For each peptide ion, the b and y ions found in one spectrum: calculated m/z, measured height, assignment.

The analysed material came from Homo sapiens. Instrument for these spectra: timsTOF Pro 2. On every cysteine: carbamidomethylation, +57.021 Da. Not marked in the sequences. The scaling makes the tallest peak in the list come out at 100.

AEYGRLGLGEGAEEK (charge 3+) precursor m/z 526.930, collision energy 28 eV
  [201.087] 43 (b2)
  [276.155] 43 (y2)
  [360.164] 35 (y7(2+))
  [364.150] 19 (b3)
  [405.198] 8 (y3)
  [533.257] 43 (y5)
  [552.278] 39 (b11(2+))
  [579.809] 19 (y11(2+))
  [608.320] 43 (y12(2+))
  [662.299] 18 (y6)
  [689.852] 58 (y13(2+))
  [690.357] 100 (b6)
  [719.321] 27 (y7)
  [747.378] 33 (b7)
  [754.373] 19 (y14(2+))
  [860.462] 18 (b8)
  [1002.510] 17 (y10)
  [1103.548] 41 (b11)

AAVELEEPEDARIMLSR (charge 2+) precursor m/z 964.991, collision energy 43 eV
  [375.235] 62 (y3)
  [613.319] 47 (b6)
  [619.360] 64 (y5)
  [742.362] 93 (b7)
  [775.461] 100 (y6)
  [846.498] 56 (y7)
  [1083.484] 53 (b10)
  [1558.789] 53 (y13)

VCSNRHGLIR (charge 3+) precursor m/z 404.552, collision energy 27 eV
  [288.203] 25 (y2)
  [376.238] 30 (y6(2+))
  [401.287] 11 (y3)
  [433.259] 58 (y7(2+))
  [458.309] 81 (y4)
  [476.775] 100 (y8(2+))
  [556.791] 48 (y9(2+))
  [595.367] 39 (y5)
  [617.282] 24 (b5)

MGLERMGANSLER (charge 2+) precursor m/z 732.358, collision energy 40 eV
  [504.278] 77 (y4)
  [587.297] 70 (b5)
  [689.358] 40 (y6)
  [746.379] 58 (y7)
  [877.420] 18 (y8)
  [960.439] 17 (b9)
  [1047.471] 87 (b10)
  [1160.555] 100 (b11)
  [1289.598] 42 (b12)

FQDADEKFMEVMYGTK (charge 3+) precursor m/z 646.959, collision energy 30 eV
  [276.134] 47 (b2)
  [305.182] 45 (y3)
  [391.161] 61 (b3)
  [468.245] 43 (y4)
  [599.286] 29 (y5)
  [617.304] 20 (y10(2+))
  [621.261] 43 (b10(2+))
  [681.825] 22 (y11(2+))
  [698.354] 49 (y6)
  [706.268] 22 (b6)
  [827.397] 49 (y7)
  [832.371] 45 (y14(2+))
  [896.881] 49 (b15(2+))
  [958.437] 86 (y8)
  [981.431] 100 (b8)
  [1105.506] 94 (y9)

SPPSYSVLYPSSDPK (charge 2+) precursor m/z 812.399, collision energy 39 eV
  [185.092] 74 (b2)
  [244.166] 57 (y2)
  [282.145] 24 (b3)
  [369.177] 31 (b4)
  [446.225] 62 (y4)
  [532.240] 35 (b5)
  [533.257] 35 (y5)
  [619.272] 9 (b6)
  [630.309] 48 (y6)
  [718.341] 26 (b7)
  [793.373] 63 (y7)
  [831.425] 22 (b8)
  [906.457] 59 (y8)
  [994.488] 21 (b9)
  [1005.525] 79 (y9)
  [1092.557] 47 (y10)
  [1255.620] 10 (y11)
  [1342.652] 10 (y12)
  [1380.632] 53 (b13)
  [1439.705] 100 (y13)

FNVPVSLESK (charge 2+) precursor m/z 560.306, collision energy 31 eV
  [234.145] 40 (y2)
  [262.119] 61 (b2)
  [361.187] 20 (b3)
  [363.187] 19 (y3)
  [458.240] 17 (b4)
  [476.271] 22 (y4)
  [563.304] 38 (y5)
  [662.372] 32 (y6)
  [759.425] 100 (y7)
  [858.493] 13 (y8)